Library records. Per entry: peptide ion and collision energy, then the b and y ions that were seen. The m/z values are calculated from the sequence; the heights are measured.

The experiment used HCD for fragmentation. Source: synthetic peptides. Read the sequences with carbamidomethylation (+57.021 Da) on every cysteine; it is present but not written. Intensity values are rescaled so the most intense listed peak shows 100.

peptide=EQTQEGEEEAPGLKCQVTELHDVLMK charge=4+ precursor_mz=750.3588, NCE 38
258.108 (100) <b2>
147.113 (78) <y1>
278.153 (57) <y2>
934.492 (53) <y16++>
742.392 (47) <y6>
391.237 (42) <y3>
605.333 (37) <y5>
1085.566 (36) <y9>
490.306 (36) <y4>
359.156 (34) <b3>
855.476 (26) <y7>
371.699 (22) <y6++>
623.330 (19) <y16+++>
800.913 (16) <y13++>
1472.724 (16) <y12>
1184.634 (13) <y10>
885.966 (13) <y15++>
984.518 (12) <y8>
857.455 (11) <y14++>
1312.693 (9) <y11>
428.241 (9) <y7++>
970.011 (8) <y17++>
487.215 (7) <b4>
543.287 (7) <y9++>
592.821 (5) <y10++>

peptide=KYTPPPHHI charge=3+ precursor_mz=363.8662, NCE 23
503.272 (100) <y4>
269.161 (46) <y2>
393.213 (45) <b3>
490.266 (45) <b4>
349.193 (34) <y6++>
600.325 (31) <y5>
406.220 (20) <y3>
697.378 (11) <y6>
300.666 (6) <y5++>
479.748 (6) <b8++>
821.430 (5) <b7>
399.716 (4) <y7++>
292.166 (4) <b2>
132.102 (4) <y1>
245.637 (4) <b4++>
252.140 (2) <y4++>
587.319 (2) <b5>
294.163 (2) <b5++>
136.078 (2) <imm(Y)>
481.248 (1) <y8++>
411.219 (1) <b7++>
798.426 (1) <y7>

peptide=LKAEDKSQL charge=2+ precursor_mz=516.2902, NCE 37
790.394 (100) <y7>
590.314 (39) <y5>
242.186 (35) <b2>
459.748 (29) <y8++>
719.357 (25) <y6>
475.287 (25) <y4>
313.223 (16) <b3>
918.489 (15) <y8>
260.160 (13) <y2>
557.293 (12) <b5>
132.102 (11) <y1>
347.193 (8) <y3>

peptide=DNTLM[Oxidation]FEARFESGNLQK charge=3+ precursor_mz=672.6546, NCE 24
786.877 (100) <y13++>
713.360 (57) <y12++>
843.419 (57) <y14++>
893.943 (47) <y15++>
230.077 (31) <b2>
575.304 (24) <y10++>
331.125 (23) <b3>
639.826 (20) <y11++>
646.352 (11) <y6>
147.113 (9) <y1>
539.786 (6) <y9++>
444.209 (6) <b4>
775.394 (4) <y7>
922.463 (4) <y8>
559.320 (3) <y5>
547.750 (3) <b9++>
591.244 (3) <b5>
275.171 (3) <y2>
871.396 (2) <b15++>
685.806 (2) <b11++>
621.285 (1) <b10++>

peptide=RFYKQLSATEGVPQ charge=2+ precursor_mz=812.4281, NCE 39
244.129 (100) <y2>
147.076 (38) <y1>
1281.659 (10) <b11>
467.240 (4) <b3>
595.335 (4) <b4>
723.394 (3) <b5>
1224.637 (3) <b10>
1380.727 (2) <b12>
304.177 (2) <b2>
994.547 (1) <b8>
836.478 (1) <b6>
923.510 (1) <b7>
641.333 (1) <b11++>
343.198 (1) <y3>
1095.595 (1) <b9>
462.259 (1) <b7++>
497.777 (1) <b8++>

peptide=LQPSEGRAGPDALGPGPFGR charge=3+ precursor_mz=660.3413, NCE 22
869.437 (100) <y18++>
242.150 (29) <b2>
630.336 (2) <y6>
687.357 (2) <y7>
315.672 (2) <y6++>
820.911 (2) <y17++>
712.873 (1) <y15++>
554.773 (1) <b11++>
675.344 (1) <b14++>
646.833 (1) <b13++>
344.182 (1) <y7++>
871.478 (1) <y9>
555.277 (1) <b5>
777.395 (1) <y16++>
590.291 (1) <b12++>
874.442 (1) <b18++>
533.283 (1) <y5>
497.259 (1) <b10++>
175.119 (1) <y1>
420.222 (1) <b8++>
476.262 (1) <y4>

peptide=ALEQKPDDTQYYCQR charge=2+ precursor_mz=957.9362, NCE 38
1345.548 (100) <y10>
1018.441 (40) <y7>
185.128 (35) <b2>
1133.468 (27) <y8>
314.171 (11) <b3>
175.119 (9) <y1>
626.271 (9) <y4>
789.335 (8) <y5>
463.208 (7) <y3>
1473.643 (7) <y11>
1248.495 (7) <y9>
737.325 (5) <y11++>
303.178 (3) <y2>
917.393 (3) <y6>
673.278 (3) <y10++>

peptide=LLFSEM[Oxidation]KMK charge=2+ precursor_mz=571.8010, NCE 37
916.427 (100) <y7>
769.358 (99) <y6>
227.175 (94) <b2>
406.248 (34) <y3>
458.717 (31) <y7++>
147.113 (30) <y1>
553.284 (28) <y4>
682.326 (20) <y5>
278.153 (19) <y2>
385.183 (15) <y6++>
1029.511 (15) <y8>
996.489 (14) <b8>
515.259 (11) <y8++>
374.244 (3) <b3>

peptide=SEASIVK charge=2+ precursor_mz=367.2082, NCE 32
517.334 (100) <y5>
246.181 (92) <y2>
217.082 (69) <b2>
147.113 (64) <y1>
446.297 (33) <y4>
359.265 (16) <y3>
646.377 (15) <y6>
288.119 (12) <b3>
375.151 (2) <b4>

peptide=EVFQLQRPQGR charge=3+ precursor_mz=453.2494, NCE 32
565.315 (100) <y9++>
427.751 (67) <y7++>
491.781 (60) <y8++>
175.119 (31) <y1>
371.209 (27) <y6++>
457.252 (18) <y4>
307.180 (12) <y5++>
499.775 (7) <b8++>
614.849 (5) <y10++>
229.118 (4) <b2>
232.140 (2) <y2>
360.199 (2) <y3>
613.353 (2) <y5>
741.411 (1) <y6>

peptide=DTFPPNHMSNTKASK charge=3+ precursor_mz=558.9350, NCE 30
656.327 (100) <y12++>
559.275 (50) <y10++>
607.801 (20) <y11++>
217.082 (14) <b2>
729.862 (13) <y13++>
147.113 (5) <y1>
234.145 (5) <y2>
305.182 (4) <y3>
1214.595 (4) <y11>
735.400 (3) <y7>
502.253 (3) <y9++>
866.440 (2) <y8>
1003.499 (2) <y9>